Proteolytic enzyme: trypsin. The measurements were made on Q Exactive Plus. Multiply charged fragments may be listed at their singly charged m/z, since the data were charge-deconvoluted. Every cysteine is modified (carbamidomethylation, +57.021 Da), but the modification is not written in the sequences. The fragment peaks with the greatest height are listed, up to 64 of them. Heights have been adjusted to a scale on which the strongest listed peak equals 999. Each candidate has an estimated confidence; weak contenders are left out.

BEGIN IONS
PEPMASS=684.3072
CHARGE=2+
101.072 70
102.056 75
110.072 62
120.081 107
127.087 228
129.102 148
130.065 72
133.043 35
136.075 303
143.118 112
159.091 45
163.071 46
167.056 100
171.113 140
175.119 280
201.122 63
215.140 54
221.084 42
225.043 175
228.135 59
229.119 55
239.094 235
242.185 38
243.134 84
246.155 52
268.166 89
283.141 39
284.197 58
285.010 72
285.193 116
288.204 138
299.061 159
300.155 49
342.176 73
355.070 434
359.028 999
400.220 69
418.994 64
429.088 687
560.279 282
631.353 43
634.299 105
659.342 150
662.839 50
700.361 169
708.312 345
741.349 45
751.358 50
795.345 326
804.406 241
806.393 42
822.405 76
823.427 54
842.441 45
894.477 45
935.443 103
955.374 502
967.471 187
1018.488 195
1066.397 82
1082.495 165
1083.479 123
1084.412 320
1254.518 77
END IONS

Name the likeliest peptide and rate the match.
* LGLECSPCFER (99%)

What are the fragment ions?
102.056 is imm. E | 120.081 is imm. F | 133.043 is imm. C(cam) | 143.118 is a2 | 171.113 is b2 | 175.119 is y1 | 284.197 is b3 | 300.155 is GLE internal | 708.312 is y5 | 795.345 is y6 | 955.374 is y7 | 1066.397 is y8-18 | 1084.412 is y8 | 1254.518 is y10

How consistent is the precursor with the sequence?
That is an error of -0.8 ppm, since the calculated m/z is 684.3078.

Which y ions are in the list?
y1, y5, y6, y7, y8 and y10.

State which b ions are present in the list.
b2 and b3.